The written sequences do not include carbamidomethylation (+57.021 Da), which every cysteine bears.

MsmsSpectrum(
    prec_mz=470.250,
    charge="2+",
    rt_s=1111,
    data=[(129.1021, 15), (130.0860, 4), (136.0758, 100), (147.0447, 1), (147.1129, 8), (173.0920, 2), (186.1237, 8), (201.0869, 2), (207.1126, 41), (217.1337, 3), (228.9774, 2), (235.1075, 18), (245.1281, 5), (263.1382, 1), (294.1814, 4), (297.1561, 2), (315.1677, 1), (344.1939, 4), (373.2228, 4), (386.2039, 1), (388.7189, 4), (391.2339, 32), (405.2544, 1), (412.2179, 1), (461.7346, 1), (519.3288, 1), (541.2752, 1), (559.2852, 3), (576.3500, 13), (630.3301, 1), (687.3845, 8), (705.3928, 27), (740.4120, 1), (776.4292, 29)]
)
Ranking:
1. YAEGKPFK | 99%
Theoretical neutral mass: 938.4862 Da
Matched intensity: 97%
Precursor neutral mass: 938.485 Da
Peak identities: imm. Y at 136.0758; a2 at 207.1126; y3 at 391.2339; y7 at 776.4292; y6 at 705.3928; b2 at 235.1075; y1-H2O at 129.1021; y5 at 576.3500; y6-H2O at 687.3845; internal GK at 186.1237; y1 at 147.1129; internal PF at 245.1281; y7(2+) at 388.7189; y1-NH3 at 130.0860; y3-H2O at 373.2228; y6-H2O(2+) at 344.1939; y2 at 294.1814; internal PF-CO at 217.1337; internal AE-CO at 173.0920; internal EGK-H2O at 297.1561; internal AE at 201.0869; internal AEGK at 386.2039; internal EGK at 315.1677; y4 at 519.3288; internal EGKP at 412.2179; prec-NH3(2+) at 461.7346

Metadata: Recorded for this sample: organism: Metallosphaera javensis and Candidatus Micrarchaeota ARM-1; material: whole cells; treatment: co-culture with symbiont ARM-1. The peptides result from digestion with trypsin. Measured on Orbitrap Exploris 480 (HCD).